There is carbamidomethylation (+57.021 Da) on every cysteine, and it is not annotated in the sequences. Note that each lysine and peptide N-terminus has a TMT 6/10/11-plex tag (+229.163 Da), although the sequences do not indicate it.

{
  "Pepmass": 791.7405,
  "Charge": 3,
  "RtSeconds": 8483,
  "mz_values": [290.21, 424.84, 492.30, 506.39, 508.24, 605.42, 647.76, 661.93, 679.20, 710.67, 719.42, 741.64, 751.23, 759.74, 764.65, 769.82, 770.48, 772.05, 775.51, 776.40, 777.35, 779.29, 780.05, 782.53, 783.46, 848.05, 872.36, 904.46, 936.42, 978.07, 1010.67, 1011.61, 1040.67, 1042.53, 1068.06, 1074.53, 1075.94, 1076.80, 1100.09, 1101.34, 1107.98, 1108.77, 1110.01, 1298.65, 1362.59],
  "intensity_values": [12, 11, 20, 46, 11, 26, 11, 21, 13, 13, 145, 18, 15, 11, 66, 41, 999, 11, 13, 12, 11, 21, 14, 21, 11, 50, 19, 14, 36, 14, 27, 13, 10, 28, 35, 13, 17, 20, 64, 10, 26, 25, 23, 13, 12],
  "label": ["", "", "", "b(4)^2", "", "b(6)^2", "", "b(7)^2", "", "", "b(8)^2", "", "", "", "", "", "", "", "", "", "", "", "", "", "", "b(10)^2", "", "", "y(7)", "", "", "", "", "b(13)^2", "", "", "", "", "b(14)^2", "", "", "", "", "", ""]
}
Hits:
- NFKYPTIDQELM[Oxidation]EDR	very high
Chemical formula: C99[13C]8H167N23[15N]2O33S; Theoretical neutral mass: 2372.2088 Da; Mass error: -3.8 ppm; Share of listed intensity explained: 20%; Bond coverage: 7 of 14; Source protein: All-trans-retinol dehydrogenase [NAD(+)] ADH4 (Adh4, Q64563); Taxon: Rattus norvegicus; Neutral mass: 2372.200 Da

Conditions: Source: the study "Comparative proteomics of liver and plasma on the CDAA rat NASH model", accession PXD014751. The sample originates from Rattus norvegicus. The sample: strain: Han Wistar (RjHan:WI); time: 12 weeks on diet; diet: CDAA and CSAA animals mixed in one TMT plex. Cleaved with trypsin. MS2 spectra: CID, acquired on Orbitrap Fusion Lumos. Expect fragment mass errors of up to 0.5 m/z.